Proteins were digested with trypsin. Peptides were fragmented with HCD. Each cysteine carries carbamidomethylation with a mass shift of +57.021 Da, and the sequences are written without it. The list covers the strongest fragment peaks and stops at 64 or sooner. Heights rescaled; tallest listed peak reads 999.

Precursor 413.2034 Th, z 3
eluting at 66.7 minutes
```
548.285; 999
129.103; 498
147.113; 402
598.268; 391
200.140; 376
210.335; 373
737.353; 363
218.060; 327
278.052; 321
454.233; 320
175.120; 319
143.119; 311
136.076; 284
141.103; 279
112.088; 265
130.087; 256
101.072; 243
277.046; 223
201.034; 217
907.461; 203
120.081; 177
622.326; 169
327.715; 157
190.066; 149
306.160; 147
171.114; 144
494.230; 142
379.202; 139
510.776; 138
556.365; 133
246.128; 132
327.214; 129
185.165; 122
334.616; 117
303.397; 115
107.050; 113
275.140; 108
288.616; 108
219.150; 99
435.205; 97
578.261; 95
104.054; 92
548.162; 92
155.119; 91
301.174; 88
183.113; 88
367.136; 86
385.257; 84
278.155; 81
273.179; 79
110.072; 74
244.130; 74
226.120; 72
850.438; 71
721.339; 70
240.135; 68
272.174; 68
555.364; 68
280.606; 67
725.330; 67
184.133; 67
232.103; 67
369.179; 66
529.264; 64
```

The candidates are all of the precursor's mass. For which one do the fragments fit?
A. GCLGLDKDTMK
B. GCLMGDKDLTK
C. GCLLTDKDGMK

(A)
b and y ions matched in the spectrum: 12 for A, 5 for B and 6 for C.

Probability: 99%
Fragment matches:
ion	m/z
y1 +K	147.113
y2 +M	278.155
y3 +T	379.202
y4 +D	494.230
y5 +K	622.326
y6 +D	737.353
y6^2	369.179
y7 +L	850.438
y8 +G	907.461
y8^2	454.233
y9^2 +L	510.776
b2 +GC	218.060
y1-18	129.103
y1-17	130.087
b6-18	598.268
a2	190.066
imm(M)	104.054